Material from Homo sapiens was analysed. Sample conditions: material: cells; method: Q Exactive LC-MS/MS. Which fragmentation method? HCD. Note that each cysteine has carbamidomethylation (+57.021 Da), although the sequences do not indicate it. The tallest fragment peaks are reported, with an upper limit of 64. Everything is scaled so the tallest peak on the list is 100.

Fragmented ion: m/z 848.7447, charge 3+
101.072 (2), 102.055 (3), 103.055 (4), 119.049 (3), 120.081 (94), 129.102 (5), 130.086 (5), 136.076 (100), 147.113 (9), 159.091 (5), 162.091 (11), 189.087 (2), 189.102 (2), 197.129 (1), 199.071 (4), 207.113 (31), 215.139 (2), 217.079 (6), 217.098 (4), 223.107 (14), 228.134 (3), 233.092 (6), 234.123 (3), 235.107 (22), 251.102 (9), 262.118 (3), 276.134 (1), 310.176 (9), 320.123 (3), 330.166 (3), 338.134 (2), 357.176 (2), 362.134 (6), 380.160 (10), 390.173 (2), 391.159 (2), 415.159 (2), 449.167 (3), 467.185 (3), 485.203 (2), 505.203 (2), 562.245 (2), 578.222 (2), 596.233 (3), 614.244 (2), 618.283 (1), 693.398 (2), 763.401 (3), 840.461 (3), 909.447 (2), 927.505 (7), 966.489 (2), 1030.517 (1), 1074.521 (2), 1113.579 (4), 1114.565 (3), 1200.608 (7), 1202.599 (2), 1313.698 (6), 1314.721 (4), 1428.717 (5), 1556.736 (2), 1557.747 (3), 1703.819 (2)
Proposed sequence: FSYSEINFQDLSWSFRNLYK
Confidence: very strong, 99%
Modified residues: none
Cleavages seen: 13 of 19
Protein's organism: Homo sapiens
Observed mass: 2543.212 Da
Residues the ladder does not order: F1-S2, Y3-S4, N7-Q9, R16-L18
What each peak is: 147.113 -> y(1), 310.176 -> y(2), 693.398 -> y(5), 840.461 -> y(6), 927.505 -> y(7), 1113.579 -> y(8), 1200.608 -> y(9), 1313.698 -> y(10), 1428.717 -> y(11), 909.447 -> y(14)(2+), 1030.517 -> y(16)(2+), 235.107 -> b(2), 485.203 -> b(4), 614.244 -> b(5), 129.102 -> y(1)-H2O, 130.086 -> y(1)-NH3, 217.098 -> b(2)-H2O, 380.160 -> b(3)-H2O, 467.185 -> b(4)-H2O, 596.233 -> b(5)-H2O, 207.113 -> a(2), 189.087 -> SE-CO internal, 199.071 -> SE-H2O internal, 217.079 -> SE internal, 223.107 -> SY-CO internal, 228.134 -> IN internal, 233.092 -> SY-H2O internal, 234.123 -> NF-CO internal, 251.102 -> SY internal, 262.118 -> NF internal, 276.134 -> FQ internal, 320.123 -> SYS-H2O internal, 330.166 -> SEI internal, 338.134 -> SYS internal, 357.176 -> EIN internal, 390.173 -> NFQ internal, 391.159 -> FQD internal, 505.203 -> NFQD internal, 101.072 -> immonium Q, 102.055 -> immonium E, 120.081 -> immonium F, 136.076 -> immonium Y, 159.091 -> immonium W